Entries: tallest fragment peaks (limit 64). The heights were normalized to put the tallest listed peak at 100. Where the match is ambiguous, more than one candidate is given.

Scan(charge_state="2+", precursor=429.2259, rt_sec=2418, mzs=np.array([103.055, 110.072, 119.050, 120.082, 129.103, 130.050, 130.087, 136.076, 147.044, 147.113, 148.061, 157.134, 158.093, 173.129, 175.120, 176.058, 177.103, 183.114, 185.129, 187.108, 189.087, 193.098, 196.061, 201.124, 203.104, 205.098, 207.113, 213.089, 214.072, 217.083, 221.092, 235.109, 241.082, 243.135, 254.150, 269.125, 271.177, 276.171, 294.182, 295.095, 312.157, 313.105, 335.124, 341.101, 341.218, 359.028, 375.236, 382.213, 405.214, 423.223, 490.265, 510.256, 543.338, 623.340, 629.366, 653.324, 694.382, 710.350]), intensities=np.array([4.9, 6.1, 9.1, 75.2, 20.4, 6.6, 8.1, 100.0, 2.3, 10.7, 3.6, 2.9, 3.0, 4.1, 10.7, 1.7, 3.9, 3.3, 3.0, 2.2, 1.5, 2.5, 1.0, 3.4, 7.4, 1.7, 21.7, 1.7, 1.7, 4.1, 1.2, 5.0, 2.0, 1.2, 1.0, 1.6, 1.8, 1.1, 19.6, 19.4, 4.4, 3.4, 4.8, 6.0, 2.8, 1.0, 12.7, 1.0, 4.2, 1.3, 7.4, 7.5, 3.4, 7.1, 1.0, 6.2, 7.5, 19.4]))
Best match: YALSEFK
Est. probability: 0.99
Could also be: n/a
Mods: none; Theoretical neutral mass: 856.4331 Da; Precursor error: +4.9 ppm; Bond coverage: 6 of 6; Neutral mass: 856.437 Da; Order not shown by the fragments: none
Assignments: imm F 120.08 | y1-H2O 129.10 | y1-NH3 130.09 | imm Y 136.08 | y1 147.11 | internal AL-CO 157.13 | internal LS-CO 173.13 | internal LS-H2O 183.11 | internal AL 185.13 | internal SE-CO 189.09 | internal LS 201.12 | a2 207.11 | internal SE 217.08 | b2 235.11 | y2-H2O 276.17 | y2 294.18 | y3-H2O 405.21 | y3 423.22 | y4 510.26 | y5 623.34 | y6 694.38
Probable second peptide in the scan: FGYDSLR, 2+, precursor 429.21. Ions: y1 175.12 | b2 205.10 | y3 375.24 | y4 490.27 | y5 653.32 | y6 710.35

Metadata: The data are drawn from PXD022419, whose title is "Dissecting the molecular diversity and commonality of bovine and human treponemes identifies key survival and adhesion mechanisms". Sample details: material: cell pellet. Proteins were cut into peptides with trypsin. Tandem mass spectra were obtained on Q Exactive.